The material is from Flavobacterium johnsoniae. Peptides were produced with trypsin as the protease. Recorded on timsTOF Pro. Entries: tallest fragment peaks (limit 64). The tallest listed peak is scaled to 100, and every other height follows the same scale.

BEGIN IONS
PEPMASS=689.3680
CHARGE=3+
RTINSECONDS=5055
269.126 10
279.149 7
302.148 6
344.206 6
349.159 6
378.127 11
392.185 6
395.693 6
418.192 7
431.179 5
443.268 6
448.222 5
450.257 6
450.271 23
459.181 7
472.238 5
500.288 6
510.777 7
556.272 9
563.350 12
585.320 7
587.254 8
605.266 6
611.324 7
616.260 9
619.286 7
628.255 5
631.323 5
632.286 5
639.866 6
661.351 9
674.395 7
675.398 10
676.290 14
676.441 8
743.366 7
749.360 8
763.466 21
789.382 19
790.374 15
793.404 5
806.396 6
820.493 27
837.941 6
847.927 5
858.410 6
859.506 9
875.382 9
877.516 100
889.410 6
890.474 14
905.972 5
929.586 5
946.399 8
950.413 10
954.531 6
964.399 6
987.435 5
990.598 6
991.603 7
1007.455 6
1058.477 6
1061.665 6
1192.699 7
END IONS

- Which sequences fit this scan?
  #1 GAAEFEAISEALGGSLIFVGK: 0.99

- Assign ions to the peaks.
  877.516: y9; 820.493: y8; 450.271: y4; 763.466: y7; 789.382: b8; 676.290: b7; 563.350: y5; 859.506: y9-H2O; 676.441: y6; 587.254: b6-H2O; 991.603: y10 isotope; 1058.477: b11-H2O; 858.410: b9-H2O; 990.598: y10; 605.266: b6; 987.435: b10-H2O

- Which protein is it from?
  Hypothetical lipoprotein (Fjoh_3180, A5FF18), residues 385 to 405.

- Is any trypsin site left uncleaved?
  No missed sites.